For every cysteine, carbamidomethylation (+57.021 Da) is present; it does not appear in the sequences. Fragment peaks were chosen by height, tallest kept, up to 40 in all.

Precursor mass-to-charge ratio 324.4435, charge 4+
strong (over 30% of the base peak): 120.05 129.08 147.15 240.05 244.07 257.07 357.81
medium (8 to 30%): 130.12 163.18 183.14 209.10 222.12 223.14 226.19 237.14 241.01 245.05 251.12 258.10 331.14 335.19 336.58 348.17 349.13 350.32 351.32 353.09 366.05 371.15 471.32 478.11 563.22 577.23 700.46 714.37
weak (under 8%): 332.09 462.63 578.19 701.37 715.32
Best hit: EKIPLHVFSPK (99%)
PTMs: none | Elemental formula: C62H99N15O15 | Calculated monoisotopic mass: 1293.7445 Da | Precursor mass error: +0.3 ppm
Fragment matches:
y1: 147.15
y2: 244.07
y3: 331.14
y4: 478.11
y5: 577.23
y6: 714.37
y6 2+: 357.81
y8 2+: 462.63
b3: 371.15
y1-H2O: 129.08
b3-H2O: 353.09
imm(F): 120.05
y5 isotope: 578.19

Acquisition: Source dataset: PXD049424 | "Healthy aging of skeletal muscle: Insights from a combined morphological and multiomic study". Sample species: Homo sapiens. Sample conditions: material: skeletal muscle biopsy; clinical group: healthy (no neuromuscular disorder); extract: whole tissue protein lysate, tryptic digest. Protein cleavage by trypsin. Fragmentation: HCD; instrument: Orbitrap Fusion Lumos. Low-resolution MS/MS; allow 0.5 m/z on fragment masses.